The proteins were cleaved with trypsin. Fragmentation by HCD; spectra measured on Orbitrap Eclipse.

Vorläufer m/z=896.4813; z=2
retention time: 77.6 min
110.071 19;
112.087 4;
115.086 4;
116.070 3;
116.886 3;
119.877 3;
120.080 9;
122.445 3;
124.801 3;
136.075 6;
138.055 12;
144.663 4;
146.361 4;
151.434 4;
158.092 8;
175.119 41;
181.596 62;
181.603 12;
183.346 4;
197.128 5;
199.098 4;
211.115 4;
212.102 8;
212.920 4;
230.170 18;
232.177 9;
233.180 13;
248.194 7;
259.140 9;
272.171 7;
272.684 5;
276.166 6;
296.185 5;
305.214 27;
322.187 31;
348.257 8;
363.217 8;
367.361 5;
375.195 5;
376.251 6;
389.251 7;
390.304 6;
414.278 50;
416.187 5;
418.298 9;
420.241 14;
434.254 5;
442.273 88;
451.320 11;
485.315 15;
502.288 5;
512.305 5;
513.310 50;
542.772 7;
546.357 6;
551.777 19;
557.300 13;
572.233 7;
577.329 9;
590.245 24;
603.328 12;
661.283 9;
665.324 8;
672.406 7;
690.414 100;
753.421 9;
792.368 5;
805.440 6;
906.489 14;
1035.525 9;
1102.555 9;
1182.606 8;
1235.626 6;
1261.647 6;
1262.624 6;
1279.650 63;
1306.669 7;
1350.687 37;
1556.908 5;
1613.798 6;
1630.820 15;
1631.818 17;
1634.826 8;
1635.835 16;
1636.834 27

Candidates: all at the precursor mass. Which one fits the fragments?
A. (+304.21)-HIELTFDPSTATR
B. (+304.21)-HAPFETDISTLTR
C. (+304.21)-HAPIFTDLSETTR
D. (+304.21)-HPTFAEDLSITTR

Best fit: B
The b and y ions that match come to 4 for A, 15 for B, 7 for C and 9 for D.

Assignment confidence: almost certain
Annotation:
  110.071 Imm-H
  112.087 Imm-R-NH3
  120.080 Imm-F
  158.092 y(1)-NH3
  175.119 y(1)
  259.140 y(2)-NH3
  276.166 y(2)
  305.214 tag ion
  389.251 y(3)
  414.278 a(1)
  442.273 b(1)
  485.315 a(2)
  513.310 b(2)
  542.772 b(7)-H2O(2+)
  551.777 b(7)(2+)
  577.329 y(5)
  590.245 int PFETD
  672.406 y(6)-H2O
  690.414 y(6)
  805.440 y(7)
  906.489 y(8)
  1035.525 y(9)
  1102.555 b(7)
  1182.606 y(10)
  1261.647 y(11)-H2O
  1262.624 y(11)-NH3
  1279.650 y(11)
  1350.687 y(12)